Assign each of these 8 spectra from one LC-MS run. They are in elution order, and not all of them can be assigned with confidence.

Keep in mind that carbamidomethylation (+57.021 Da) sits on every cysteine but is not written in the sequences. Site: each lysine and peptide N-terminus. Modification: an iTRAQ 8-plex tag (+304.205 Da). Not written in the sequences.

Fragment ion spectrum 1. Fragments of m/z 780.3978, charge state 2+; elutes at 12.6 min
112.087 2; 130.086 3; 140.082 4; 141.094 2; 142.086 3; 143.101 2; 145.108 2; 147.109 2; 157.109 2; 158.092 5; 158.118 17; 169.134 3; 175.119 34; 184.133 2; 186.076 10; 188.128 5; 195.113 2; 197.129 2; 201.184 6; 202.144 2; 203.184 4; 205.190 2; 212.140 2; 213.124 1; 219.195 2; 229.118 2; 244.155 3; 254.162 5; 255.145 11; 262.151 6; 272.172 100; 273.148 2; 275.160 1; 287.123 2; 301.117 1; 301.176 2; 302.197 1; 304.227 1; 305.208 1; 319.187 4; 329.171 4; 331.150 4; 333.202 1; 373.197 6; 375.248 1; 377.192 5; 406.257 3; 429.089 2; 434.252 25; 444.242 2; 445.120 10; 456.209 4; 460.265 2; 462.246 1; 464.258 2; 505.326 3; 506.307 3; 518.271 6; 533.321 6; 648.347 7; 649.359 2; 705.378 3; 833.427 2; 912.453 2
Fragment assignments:
175.119: y1 +R
272.172: y2 +P
912.453: y9
434.252: b1 +E
533.321: b2 +V
648.347: b3 +N(deam)
705.378: b4 +G
833.427: b5 +Q
157.109: y1-H2O
158.092: y1-NH3
254.162: y2-H2O
255.145: y2-NH3
406.257: a1
505.326: a2
169.134: PV-CO internal
197.129: PV internal
301.117: N(deam)GQ internal
456.209: PVGSD internal
112.087: imm. R-NH3
305.208: tag ion
649.359: b3 iso1
Best candidate: EVN(deam)GQPVGSDPR
Est. probability: 99%

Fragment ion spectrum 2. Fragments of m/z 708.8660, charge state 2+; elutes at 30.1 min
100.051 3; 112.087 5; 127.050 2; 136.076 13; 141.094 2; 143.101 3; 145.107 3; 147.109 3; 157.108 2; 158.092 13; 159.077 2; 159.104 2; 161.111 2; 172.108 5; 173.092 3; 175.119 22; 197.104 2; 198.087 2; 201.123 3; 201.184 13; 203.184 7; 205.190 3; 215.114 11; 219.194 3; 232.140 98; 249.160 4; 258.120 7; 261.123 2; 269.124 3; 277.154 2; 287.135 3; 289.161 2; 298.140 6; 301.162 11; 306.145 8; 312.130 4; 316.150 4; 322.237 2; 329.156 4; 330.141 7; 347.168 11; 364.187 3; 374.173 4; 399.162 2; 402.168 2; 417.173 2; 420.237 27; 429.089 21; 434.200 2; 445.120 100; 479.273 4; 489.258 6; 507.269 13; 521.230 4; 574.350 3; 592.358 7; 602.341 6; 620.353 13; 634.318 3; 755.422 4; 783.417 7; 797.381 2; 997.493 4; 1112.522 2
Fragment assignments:
175.119: y1 +R
232.140: y2 +G
347.168: y3 +N(deam)
434.200: y4 +S
521.230: y5 +S
261.123: y5²⁺
634.318: y6 +I
797.381: y7 +Y
997.493: y9 +SL
420.237: b1 +D
507.269: b2 +S
620.353: b3 +L
783.417: b4 +Y
157.108: y1-H2O
158.092: y1-NH3
215.114: y2-NH3
329.156: y3-H2O
330.141: y3-NH3
417.173: y4-NH3
489.258: b2-H2O
602.341: b3-H2O
479.273: a2
592.358: a3
755.422: a4
201.123: SL internal
249.160: LY-CO internal
277.154: LY internal
364.187: SLY internal
112.087: imm. R-NH3
136.076: imm. Y
Best candidate: DSLYISSN(deam)GR
Est. probability: 99%

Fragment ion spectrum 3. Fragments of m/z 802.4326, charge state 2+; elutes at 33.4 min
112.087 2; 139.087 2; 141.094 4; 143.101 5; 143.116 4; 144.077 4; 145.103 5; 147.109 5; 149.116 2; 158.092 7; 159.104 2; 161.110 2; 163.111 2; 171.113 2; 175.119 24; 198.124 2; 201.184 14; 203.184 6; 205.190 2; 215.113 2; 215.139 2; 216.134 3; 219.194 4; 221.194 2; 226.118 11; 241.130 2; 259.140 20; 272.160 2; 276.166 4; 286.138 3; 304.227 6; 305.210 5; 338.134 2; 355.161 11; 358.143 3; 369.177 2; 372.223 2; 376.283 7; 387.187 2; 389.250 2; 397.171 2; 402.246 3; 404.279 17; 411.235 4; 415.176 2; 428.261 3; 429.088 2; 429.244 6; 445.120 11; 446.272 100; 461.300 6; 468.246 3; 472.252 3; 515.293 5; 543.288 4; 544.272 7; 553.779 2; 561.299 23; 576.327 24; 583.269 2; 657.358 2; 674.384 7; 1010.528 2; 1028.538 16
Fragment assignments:
175.119: y1 +R
276.166: y2 +T
389.250: y3 +I
446.272: y4 +G
561.299: y5 +N(deam)
674.384: y6 +L
1028.538: y9 +PQE
404.279: b1 +V
461.300: b2 +G
576.327: b3 +D
158.092: y1-NH3
259.140: y2-NH3
372.223: y3-NH3
428.261: y4-H2O
429.244: y4-NH3
543.288: y5-H2O
544.272: y5-NH3
657.358: y6-NH3
1010.528: y9-H2O
376.283: a1
143.116: GI-CO internal
171.113: GI internal
198.124: PQ-CO internal
215.139: IT internal
226.118: PQ internal
272.160: GIT internal
286.138: LN(deam)G internal
355.161: PQE internal
387.187: N(deam)GIT internal
415.176: ELN(deam)G internal
468.246: PQEL internal
583.269: PQELN(deam) internal
112.087: imm. R-NH3
305.210: tag ion
Best candidate: VGDPQELN(deam)GITR
Est. probability: 99%

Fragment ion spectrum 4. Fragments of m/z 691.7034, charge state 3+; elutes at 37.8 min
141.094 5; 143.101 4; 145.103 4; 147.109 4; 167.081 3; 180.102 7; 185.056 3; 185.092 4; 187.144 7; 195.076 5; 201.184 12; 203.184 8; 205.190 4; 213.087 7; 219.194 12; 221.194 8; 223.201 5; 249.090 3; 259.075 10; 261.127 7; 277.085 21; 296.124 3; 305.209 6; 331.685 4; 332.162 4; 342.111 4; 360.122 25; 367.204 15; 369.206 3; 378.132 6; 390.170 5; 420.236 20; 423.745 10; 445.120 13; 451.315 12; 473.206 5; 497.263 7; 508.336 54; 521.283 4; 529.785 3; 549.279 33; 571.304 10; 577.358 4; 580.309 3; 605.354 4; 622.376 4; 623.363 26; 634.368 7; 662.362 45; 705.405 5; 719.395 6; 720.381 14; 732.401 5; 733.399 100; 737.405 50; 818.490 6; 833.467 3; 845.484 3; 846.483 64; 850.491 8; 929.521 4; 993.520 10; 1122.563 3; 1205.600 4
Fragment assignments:
451.315: y1 +K
508.336: y2 +G
623.363: y3 +N(deam)
737.405: y4 +N
369.206: y4²⁺
850.491: y5 +I
420.236: b1 +D
549.279: b2 +E
662.362: b3 +I
733.399: b4 +A
846.483: b5 +I
993.520: b6 +M(ox)
1122.563: b7 +E
605.354: y3-H2O
719.395: y4-H2O
720.381: y4-NH3
833.467: y5-NH3
929.521: b6-CH4SO
1205.600: b8-H2O
521.283: a2
634.368: a3
705.405: a4
818.490: a5
249.090: M(ox)E-CO internal
259.075: M(ox)E-H2O internal
261.127: IM(ox) internal
277.085: M(ox)E internal
332.162: AIM(ox) internal
360.122: M(ox)ET-H2O internal
378.132: M(ox)ET internal
390.170: IM(ox)E internal
305.209: tag ion
Best candidate: DEIAIM(ox)ETINN(deam)GK
Est. probability: 95%

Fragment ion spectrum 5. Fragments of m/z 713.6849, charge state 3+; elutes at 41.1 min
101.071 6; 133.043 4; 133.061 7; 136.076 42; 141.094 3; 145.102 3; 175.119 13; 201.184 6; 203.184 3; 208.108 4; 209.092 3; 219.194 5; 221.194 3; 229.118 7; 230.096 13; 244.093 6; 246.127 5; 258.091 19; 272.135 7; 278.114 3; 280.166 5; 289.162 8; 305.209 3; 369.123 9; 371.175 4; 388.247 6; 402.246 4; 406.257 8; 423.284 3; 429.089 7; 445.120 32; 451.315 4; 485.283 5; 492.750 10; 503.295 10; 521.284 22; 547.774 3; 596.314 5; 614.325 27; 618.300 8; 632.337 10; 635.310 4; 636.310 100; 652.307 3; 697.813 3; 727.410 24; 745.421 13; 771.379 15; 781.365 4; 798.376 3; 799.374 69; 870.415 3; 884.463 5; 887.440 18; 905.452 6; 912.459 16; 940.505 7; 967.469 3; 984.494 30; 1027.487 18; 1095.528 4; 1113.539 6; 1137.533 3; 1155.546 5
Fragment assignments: no assignments
Best candidate: none found

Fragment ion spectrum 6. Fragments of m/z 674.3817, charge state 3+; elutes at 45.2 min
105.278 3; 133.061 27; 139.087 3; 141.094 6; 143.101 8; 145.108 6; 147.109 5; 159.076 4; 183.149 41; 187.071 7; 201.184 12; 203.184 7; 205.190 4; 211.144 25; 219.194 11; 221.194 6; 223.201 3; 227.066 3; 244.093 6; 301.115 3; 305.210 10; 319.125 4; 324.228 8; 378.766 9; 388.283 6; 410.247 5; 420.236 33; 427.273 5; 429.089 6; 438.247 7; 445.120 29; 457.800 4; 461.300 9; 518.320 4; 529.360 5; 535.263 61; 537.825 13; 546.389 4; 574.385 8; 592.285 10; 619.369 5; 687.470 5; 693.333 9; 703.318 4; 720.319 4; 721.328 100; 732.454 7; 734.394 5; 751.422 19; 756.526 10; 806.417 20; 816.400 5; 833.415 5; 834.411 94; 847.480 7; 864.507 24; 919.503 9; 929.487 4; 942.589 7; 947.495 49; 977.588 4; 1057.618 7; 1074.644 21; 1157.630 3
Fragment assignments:
133.061: y1 +N
319.125: y3 +GE
751.422: y4 +K
864.507: y5 +L
977.588: y6 +I
1074.644: y7 +P
537.825: y7²⁺
420.236: b1 +D
535.263: b2 +N(deam)
592.285: b3 +G
721.328: b4 +E
834.411: b5 +L
947.495: b6 +L
1157.630: b8 +PI
244.093: y2-H2O
301.115: y3-H2O
734.394: y4-NH3
847.480: y5-NH3
1057.618: y7-NH3
703.318: b4-H2O
816.400: b5-H2O
929.487: b6-H2O
693.333: a4
806.417: a5
919.503: a6
159.076: GE-CO internal
183.149: LP-CO internal
187.071: GE internal
211.144: LP internal
324.228: LLP internal
546.389: LK internal
619.369: KGE internal
732.454: LKGE internal
756.526: PILK internal
942.589: PILKGE internal
305.210: tag ion
Best candidate: DN(deam)GELLPILKGEN
Est. probability: 99%

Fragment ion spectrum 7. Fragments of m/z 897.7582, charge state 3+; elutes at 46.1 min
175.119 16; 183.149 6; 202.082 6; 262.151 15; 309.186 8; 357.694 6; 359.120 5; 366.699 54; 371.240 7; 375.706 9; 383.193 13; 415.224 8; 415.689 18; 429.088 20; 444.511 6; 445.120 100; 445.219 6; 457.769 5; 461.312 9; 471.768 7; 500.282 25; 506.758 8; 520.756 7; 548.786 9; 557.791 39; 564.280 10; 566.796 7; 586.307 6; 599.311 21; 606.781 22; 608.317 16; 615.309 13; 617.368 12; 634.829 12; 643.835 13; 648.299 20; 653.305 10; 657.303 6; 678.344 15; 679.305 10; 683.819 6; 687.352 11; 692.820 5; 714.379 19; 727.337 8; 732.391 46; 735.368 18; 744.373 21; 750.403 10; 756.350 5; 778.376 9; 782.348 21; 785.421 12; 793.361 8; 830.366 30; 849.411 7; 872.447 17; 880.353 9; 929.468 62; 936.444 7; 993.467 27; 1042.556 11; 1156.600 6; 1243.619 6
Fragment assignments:
175.119: y1 +R
564.280: y4 +ELM(ox)
679.305: y5 +D
778.376: y6 +V
849.411: y7 +A
936.444: y8 +S
993.467: y9 +G
461.312: b1 +R
830.366: b4 +SS(ph)D
415.689: b4²⁺
520.756: b6²⁺ +PL
606.781: b8²⁺ +GD
657.303: b9²⁺ +T
692.820: b10²⁺ +A
793.361: b12²⁺ +SN
371.240: y3-CH4SO
615.309: y5-CH4SO
714.379: y6-CH4SO
785.421: y7-CH4SO
872.447: y8-CH4SO
929.468: y9-CH4SO
1042.556: y10-CH4SO
1156.600: y11-CH4SO
1243.619: y12-CH4SO
617.368: b3-H3PO4
309.186: b3-H3PO4²⁺
732.391: b4-H3PO4
366.699: b4-H3PO4²⁺
415.224: b5-H3PO4²⁺
471.768: b6-H3PO4²⁺
500.282: b7-H3PO4²⁺
557.791: b8-H3PO4²⁺
608.317: b9-H3PO4²⁺
648.299: b9-H2O²⁺
643.835: b10-H3PO4²⁺
683.819: b10-H2O²⁺
727.337: b11-H2O²⁺
744.373: b12-H3PO4²⁺
687.352: a3
202.082: SN internal
383.193: DPLG internal
Best candidate: RSS(ph)DPLGDTASNLGSAVDELM(ox)R
Est. probability: 50%
Next best: RS(ph)SDPLGDTASNLGSAVDELM(ox)R 50%
Positional isomers that this scan does not fully resolve.

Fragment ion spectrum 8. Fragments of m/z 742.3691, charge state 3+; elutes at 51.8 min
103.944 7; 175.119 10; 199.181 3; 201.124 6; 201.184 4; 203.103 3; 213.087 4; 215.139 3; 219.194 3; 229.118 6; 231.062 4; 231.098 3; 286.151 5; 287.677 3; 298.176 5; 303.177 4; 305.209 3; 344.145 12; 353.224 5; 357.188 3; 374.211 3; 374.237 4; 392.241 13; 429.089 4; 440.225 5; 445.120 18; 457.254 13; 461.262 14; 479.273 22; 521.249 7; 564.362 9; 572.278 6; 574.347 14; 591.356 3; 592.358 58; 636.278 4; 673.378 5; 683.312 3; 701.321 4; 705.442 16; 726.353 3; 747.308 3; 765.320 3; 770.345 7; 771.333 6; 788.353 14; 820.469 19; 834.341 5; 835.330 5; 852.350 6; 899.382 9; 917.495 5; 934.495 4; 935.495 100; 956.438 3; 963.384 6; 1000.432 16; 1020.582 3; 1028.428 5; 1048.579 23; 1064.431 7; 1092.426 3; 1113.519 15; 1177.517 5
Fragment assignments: no assignments
Best candidate: no reliable match

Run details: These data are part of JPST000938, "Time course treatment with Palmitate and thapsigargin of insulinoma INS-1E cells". Sample: Rattus rattus. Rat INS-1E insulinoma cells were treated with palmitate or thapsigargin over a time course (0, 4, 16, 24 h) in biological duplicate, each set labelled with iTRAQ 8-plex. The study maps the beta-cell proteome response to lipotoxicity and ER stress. The sample: material: INS-1E insulinoma cells; strain: INS-1E. Cleavage enzyme: trypsin. The spectra come from LTQ Orbitrap Velos, and fragmentation was by HCD.